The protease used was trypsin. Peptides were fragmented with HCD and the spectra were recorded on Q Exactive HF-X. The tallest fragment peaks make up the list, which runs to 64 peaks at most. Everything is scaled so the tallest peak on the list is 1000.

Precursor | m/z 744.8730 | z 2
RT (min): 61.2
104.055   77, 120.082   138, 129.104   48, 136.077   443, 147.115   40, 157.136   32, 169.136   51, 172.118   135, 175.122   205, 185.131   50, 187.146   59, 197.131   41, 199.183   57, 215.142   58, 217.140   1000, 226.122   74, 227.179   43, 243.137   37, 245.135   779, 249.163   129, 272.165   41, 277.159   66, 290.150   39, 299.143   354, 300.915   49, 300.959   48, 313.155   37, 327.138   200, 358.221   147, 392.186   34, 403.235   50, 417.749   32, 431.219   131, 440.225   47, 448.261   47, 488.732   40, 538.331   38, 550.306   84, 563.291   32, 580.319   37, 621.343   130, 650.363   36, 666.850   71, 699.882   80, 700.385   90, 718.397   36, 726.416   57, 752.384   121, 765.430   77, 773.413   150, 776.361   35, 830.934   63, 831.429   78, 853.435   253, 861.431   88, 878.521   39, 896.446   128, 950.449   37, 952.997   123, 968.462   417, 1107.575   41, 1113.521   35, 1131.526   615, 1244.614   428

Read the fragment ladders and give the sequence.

Neutral mass 1487.731 Da (precursor m/z 744.8730, 2+).

y-ion ladder, read starting at the C-terminus, from H2O plus a proton (19.018):
y1 175.122: +156.104 = R
y2 290.150: +115.028 = D
y3 403.235: +113.085 = L/I
y4 550.306: +147.071 = F
y5 621.343: +71.037 = A
y6 752.384: +131.041 = M
y7 853.435: +101.051 = T
y8 968.462: +115.027 = D
y9 1131.526: +163.064 = Y
y10 1244.614: +113.088 = L/I
End of the y ladder to MH+: 244.12 = a gap (could be F + P, or L/I + M, in either order)

b ions: N-terminus first, starting mass one proton (1.007):
b2 245.135: +244.128 = a gap (could be F + P, or L/I + M, in either order)
b3 358.221: +113.086 = L/I

Combined: [244.128]LYDTMAFLDR. These steps give only the mass of each gap. Leu and Ile weigh the same, so both are written L.

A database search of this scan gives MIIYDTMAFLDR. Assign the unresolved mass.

MI weighs 244.125, for the gap of 244.128.
Whole peptide: calculated 1487.715 Da, measured 1487.731.

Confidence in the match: secure
Peaks accounted for: imm(M) = 104.055, imm(F) = 120.082, imm(Y) = 136.077, y1 = 175.122, internal II-CO = 199.183, a2 = 217.140, internal II = 227.179, b2 = 245.135, internal IY-CO = 249.163, internal IY = 277.159, y2 = 290.150, b3 = 358.221, internal IYD = 392.186, y3 = 403.235, y4 = 550.306, y5 = 621.343, y6 = 752.384, y7 = 853.435, y8-H2O = 950.449, y8 = 968.462, y9-H2O = 1113.521, y9 = 1131.526, y10 = 1244.614